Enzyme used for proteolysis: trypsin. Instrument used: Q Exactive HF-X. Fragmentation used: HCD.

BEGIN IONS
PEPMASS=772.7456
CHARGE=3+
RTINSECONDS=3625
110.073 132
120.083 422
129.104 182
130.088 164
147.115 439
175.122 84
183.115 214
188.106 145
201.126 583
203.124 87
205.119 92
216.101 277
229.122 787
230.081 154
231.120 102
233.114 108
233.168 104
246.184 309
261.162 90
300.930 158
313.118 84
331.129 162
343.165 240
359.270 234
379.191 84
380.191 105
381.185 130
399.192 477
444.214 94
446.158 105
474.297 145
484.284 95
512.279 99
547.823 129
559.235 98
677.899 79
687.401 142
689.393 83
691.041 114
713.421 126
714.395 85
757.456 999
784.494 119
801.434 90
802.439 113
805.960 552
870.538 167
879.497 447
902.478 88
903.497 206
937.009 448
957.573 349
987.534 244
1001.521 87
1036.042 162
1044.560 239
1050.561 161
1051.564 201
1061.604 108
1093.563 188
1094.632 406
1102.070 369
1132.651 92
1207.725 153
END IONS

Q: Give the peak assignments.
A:
y1	147.115
y2	246.184
y3	359.270
y4	474.297
y7	757.456
y8	870.538
y9	957.573
y10	1094.632
y10^2+	547.823
y11	1207.725
y12^2+	677.899
y13^2+	713.421
y15^2+	805.960
y16^2+	879.497
y17^2+	937.009
y18^2+	987.534
y19^2+	1044.560
y20^2+	1102.070
b2	229.122
b3	343.165
b4	444.214
y1-H2O	129.104
y1-NH3	130.088
y19-NH3^2+	1036.042
y20-NH3^2+	1093.563
a2	201.126
NT-CO internal	188.106
NT internal	216.101
DN internal	230.081
FL-CO internal	233.168
FL internal	261.162
DNT-H2O internal	313.118
DNT internal	331.129
PSVD internal	399.192
DNTD internal	446.158
PSVDI internal	512.279
imm(H)	110.073
imm(F)	120.083

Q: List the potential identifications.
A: IDNTDFGQAFLHSIPSVDIVK (0.99)

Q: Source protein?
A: 3'-5' exonuclease DinG (dinG, A0A1D2LZY0, Brochothrix thermosphacta), residues 888 to 908.

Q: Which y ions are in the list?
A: y1, y2, y3, y4, y7, y8, y9, y10, y11, y12, y13, y15, y16, y17, y18, y19 and y20.

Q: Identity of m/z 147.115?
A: The m/z 147.115 peak is y1, meaning the last residue (K), charge 1+.

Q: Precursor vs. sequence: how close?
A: A theoretical m/z of 772.7339 puts the error at +15.2 ppm.